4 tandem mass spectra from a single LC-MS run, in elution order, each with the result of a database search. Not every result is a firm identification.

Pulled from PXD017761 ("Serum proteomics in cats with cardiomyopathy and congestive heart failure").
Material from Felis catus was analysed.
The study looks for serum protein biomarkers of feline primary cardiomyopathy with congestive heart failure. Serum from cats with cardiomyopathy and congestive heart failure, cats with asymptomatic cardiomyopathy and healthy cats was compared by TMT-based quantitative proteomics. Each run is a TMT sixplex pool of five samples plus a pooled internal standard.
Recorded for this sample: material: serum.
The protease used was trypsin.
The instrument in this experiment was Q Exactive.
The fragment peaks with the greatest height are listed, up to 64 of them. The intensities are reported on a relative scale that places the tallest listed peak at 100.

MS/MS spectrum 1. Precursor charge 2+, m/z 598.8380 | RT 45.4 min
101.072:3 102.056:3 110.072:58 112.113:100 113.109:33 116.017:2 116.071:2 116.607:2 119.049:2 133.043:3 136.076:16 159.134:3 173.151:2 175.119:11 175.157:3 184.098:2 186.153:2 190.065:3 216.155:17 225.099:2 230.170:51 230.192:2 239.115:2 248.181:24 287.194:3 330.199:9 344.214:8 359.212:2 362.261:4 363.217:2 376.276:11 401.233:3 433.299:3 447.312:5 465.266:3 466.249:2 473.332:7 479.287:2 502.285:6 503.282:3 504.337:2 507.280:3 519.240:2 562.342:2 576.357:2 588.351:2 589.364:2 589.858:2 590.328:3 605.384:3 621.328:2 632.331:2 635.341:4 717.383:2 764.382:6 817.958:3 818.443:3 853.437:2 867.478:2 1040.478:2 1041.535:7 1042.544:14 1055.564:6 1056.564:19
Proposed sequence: [TMT6plex]-NGYEAGK[TMT6plex]
Estimated probability: 0.55
Ions assigned:
101.072 3 none
102.056 3 imm. E
110.072 58 none
112.113 100 none
113.109 33 none
116.017 2 none
116.071 2 none
116.607 2 none
119.049 2 none
133.043 3 none
136.076 16 imm. Y
159.134 3 none
173.151 2 none
175.119 11 none
175.157 3 none
184.098 2 none
186.153 2 none
190.065 3 none
216.155 17 none
225.099 2 none
230.170 51 tag ion
230.192 2 none
239.115 2 none
248.181 24 none
287.194 3 none
330.199 9 none
344.214 8 b(1)
359.212 2 none
362.261 4 none
363.217 2 none
376.276 11 y(1)
401.233 3 b(2)
433.299 3 y(2)
447.312 5 none
465.266 3 none
466.249 2 none
473.332 7 none
479.287 2 none
502.285 6 none
503.282 3 none
504.337 2 y(3)
507.280 3 none
519.240 2 none
562.342 2 none
576.357 2 none
588.351 2 none
589.364 2 none
589.858 2 none
590.328 3 p-NH3^2
605.384 3 none
621.328 2 none
632.331 2 none
635.341 4 none
717.383 2 none
764.382 6 b(5)
817.958 3 none
818.443 3 none
853.437 2 none
867.478 2 none
1040.478 2 none
1041.535 7 none
1042.544 14 none
1055.564 6 none
1056.564 19 none

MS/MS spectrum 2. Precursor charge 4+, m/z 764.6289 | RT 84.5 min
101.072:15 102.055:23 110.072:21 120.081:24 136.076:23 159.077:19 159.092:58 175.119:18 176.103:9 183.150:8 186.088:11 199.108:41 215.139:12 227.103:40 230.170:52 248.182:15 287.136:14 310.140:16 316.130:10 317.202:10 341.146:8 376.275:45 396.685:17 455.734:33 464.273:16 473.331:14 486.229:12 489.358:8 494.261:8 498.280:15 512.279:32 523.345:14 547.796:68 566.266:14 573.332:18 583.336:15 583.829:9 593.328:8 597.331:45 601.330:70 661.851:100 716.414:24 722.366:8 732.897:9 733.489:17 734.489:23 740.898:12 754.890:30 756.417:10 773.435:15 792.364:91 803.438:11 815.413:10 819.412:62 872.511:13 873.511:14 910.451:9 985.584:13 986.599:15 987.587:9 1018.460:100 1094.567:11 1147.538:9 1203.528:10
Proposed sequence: no peptide assigned

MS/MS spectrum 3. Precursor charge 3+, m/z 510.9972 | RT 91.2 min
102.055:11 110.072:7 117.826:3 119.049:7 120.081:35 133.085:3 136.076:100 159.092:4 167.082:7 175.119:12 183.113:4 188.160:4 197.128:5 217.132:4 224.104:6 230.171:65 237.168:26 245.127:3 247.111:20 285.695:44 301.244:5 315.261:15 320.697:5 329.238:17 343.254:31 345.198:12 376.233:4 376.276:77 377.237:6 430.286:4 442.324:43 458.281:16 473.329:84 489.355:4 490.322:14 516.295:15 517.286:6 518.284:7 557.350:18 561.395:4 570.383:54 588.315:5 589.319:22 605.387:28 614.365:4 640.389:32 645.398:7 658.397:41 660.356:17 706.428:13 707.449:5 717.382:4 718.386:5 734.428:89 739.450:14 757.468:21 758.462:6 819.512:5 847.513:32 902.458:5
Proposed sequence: unassigned

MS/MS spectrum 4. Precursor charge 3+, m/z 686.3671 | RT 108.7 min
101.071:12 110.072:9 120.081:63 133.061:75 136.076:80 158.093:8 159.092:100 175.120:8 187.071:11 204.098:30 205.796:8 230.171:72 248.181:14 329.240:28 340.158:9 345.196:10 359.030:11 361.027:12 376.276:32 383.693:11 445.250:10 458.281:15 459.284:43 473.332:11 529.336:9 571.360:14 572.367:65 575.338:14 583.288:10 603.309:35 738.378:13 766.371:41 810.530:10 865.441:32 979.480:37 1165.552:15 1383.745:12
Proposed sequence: unassigned